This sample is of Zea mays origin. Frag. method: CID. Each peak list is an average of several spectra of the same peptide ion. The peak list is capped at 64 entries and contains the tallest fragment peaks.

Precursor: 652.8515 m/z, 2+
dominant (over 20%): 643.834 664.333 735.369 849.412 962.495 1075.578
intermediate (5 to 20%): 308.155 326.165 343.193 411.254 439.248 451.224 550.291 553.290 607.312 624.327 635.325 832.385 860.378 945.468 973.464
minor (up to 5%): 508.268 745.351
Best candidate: QTLINAGGVFER (99%)
Chemical formula: C57H93N17O18 | Explained intensity: 89% | Order not shown by the fragments: Q1-T2, F10-R12
Marked peaks: b3-NH3 = 326.165, b3 = 343.193, b4-NH3 = 439.248, y3 = 451.224, y4 = 550.291, b5-NH3 = 553.290, y5 = 607.312, b6-NH3 = 624.327, prec-H2O²⁺ = 643.834, y6 = 664.333, y7 = 735.369, y8-NH3 = 832.385, y8 = 849.412, y9-NH3 = 945.468, y9 = 962.495, y10 = 1075.578